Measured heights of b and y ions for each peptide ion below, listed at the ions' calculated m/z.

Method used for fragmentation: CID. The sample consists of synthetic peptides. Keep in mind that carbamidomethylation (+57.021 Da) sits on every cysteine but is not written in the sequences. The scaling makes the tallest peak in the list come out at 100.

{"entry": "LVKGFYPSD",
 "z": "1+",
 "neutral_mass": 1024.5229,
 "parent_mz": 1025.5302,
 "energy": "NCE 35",
 "mz_array": [912.446, 892.493, 813.378, 805.461, 708.408, 685.283, 545.345, 481.193, 341.255, 318.130],
 "intensity_array": [1, 11, 27, 3, 100, 1, 7, 9, 1, 4],
 "annotation": ["y8", "b8", "y7", "b7", "b6", "y6", "b5", "y4", "b3", "y3"]}

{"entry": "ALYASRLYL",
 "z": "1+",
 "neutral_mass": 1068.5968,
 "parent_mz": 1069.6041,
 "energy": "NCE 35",
 "mz_array": [998.567, 938.509, 885.483, 775.446, 722.420, 662.362, 651.382, 564.350, 506.261, 419.229, 408.249, 348.192],
 "intensity_array": [2, 67, 11, 29, 10, 100, 11, 8, 8, 11, 1, 15],
 "annotation": ["y8", "b8", "y7", "b7", "y6", "b6", "y5", "y4", "b5", "b4", "y3", "b3"]}

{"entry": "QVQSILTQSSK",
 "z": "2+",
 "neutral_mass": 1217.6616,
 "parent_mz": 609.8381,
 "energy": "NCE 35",
 "mz_array": [1090.610, 1072.563, 991.542, 985.531, 898.499, 863.483, 776.451, 770.441, 669.393, 663.367, 556.309, 550.283, 545.809, 496.275, 449.235, 443.225, 432.245, 388.729, 356.193, 332.187, 321.177, 275.645, 234.145, 228.134],
 "intensity_array": [1, 1, 31, 1, 4, 34, 13, 2, 6, 100, 8, 52, 3, 9, 15, 2, 1, 1, 5, 1, 12, 1, 2, 7],
 "annotation": ["y10", "b10", "y9", "b9", "b8", "y8", "y7", "b7", "b6", "y6", "b5", "y5", "y10++", "y9++", "y4", "b4", "y8++", "y7++", "b3", "y6++", "y3", "y5++", "y2", "b2"]}

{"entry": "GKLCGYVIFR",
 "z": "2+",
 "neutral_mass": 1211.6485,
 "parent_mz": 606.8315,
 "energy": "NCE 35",
 "mz_array": [1038.544, 1027.539, 914.455, 891.476, 778.392, 754.425, 697.403, 679.323, 578.321, 534.340, 519.776, 516.260, 514.273, 459.238, 457.731, 446.241, 435.271, 349.205, 340.165, 322.187, 299.208, 186.124, 175.119],
 "intensity_array": [7, 81, 100, 9, 8, 70, 14, 7, 9, 21, 1, 3, 8, 12, 3, 1, 18, 1, 1, 12, 17, 13, 2],
 "annotation": ["b9", "y8", "y7", "b8", "b7", "y6", "y5", "b6", "y9++", "y4", "b9++", "b5", "y8++", "b4", "y7++", "b8++", "y3", "y5++", "b6++", "y2", "b3", "b2", "y1"]}

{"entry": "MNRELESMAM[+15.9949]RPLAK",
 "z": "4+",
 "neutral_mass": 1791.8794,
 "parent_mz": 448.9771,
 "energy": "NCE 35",
 "mz_array": [1020.533, 991.434, 933.501, 860.393, 802.460, 788.376, 774.405, 773.361, 731.423, 696.355, 683.307, 644.318, 631.833, 605.257, 584.388, 575.291, 531.234, 525.919, 516.606, 510.770, 496.220, 488.225, 467.254, 464.572, 430.700, 402.192, 401.734, 387.184, 383.863, 366.215, 340.849, 331.234, 322.663, 311.838, 292.698, 268.158, 266.121, 246.091, 244.479, 218.150, 214.647, 166.121, 147.113],
 "intensity_array": [1, 1, 1, 1, 1, 2, 3, 6, 1, 1, 1, 10, 8, 1, 1, 78, 9, 1, 13, 100, 4, 1, 24, 1, 11, 40, 40, 32, 2, 5, 10, 1, 14, 3, 3, 1, 4, 3, 1, 1, 1, 4, 2],
 "annotation": ["y9", "b8", "y8", "b7", "y7", "b13++", "y13++", "b6", "y6", "y12++", "b11++", "b5", "y11++", "b10++", "y5", "y10++", "b4", "b13+++", "y13+++", "y9++", "b8++", "b12+++", "y8++", "y12+++", "b7++", "b3", "y7++", "b6++", "y10+++", "y6++", "y9+++", "y3", "b5++", "y8+++", "y5++", "y7+++", "b4++", "b2", "y6+++", "y2", "y4++", "y3++", "y1"]}